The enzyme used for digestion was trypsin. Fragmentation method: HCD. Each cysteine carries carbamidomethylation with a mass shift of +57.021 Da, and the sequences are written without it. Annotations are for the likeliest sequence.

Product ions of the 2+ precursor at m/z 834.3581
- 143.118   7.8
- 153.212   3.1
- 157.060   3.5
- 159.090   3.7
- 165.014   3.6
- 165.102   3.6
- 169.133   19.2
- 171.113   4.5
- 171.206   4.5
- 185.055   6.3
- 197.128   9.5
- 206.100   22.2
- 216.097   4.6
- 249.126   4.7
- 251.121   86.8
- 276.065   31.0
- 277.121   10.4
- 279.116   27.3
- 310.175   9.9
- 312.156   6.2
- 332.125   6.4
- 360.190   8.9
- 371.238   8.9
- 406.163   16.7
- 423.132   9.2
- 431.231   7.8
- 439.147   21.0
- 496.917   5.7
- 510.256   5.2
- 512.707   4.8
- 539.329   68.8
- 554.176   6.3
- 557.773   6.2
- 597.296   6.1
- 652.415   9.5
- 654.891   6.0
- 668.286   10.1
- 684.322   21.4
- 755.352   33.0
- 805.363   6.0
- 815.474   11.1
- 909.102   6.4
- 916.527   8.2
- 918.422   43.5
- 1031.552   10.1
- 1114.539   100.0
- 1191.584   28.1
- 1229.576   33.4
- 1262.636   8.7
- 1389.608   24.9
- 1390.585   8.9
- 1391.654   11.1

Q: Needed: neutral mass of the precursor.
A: In daltons, 1666.702, from (m/z − 1.00728) × 2.

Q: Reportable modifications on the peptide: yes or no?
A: Negative.

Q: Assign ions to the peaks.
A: 310.18 = y_2 +YK; 510.26 = y_4 +AE; 597.30 = y_5 +S; 684.32 = y_6 +S; 755.35 = y_7 +A; 918.42 = y_8 +Y; 1114.54 = y_10 +PV; 557.77 = y_10(2+); 1229.58 = y_11 +D; 1389.61 = y_12 +C; 279.12 = b_2 +MF; 439.15 = b_3 +C; 554.18 = b_4 +D; 251.12 = a_2; 169.13 = int PV-CO; 197.13 = int PV; 276.07 = int CD; 312.16 = int DPV; 360.19 = int PVY; 423.13 = int FCD; 431.23 = int PVYA

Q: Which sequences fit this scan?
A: MFCDPVYASSAEYK - 0.99

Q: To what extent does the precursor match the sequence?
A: Error +0.5 ppm vs. calculated m/z 834.3576.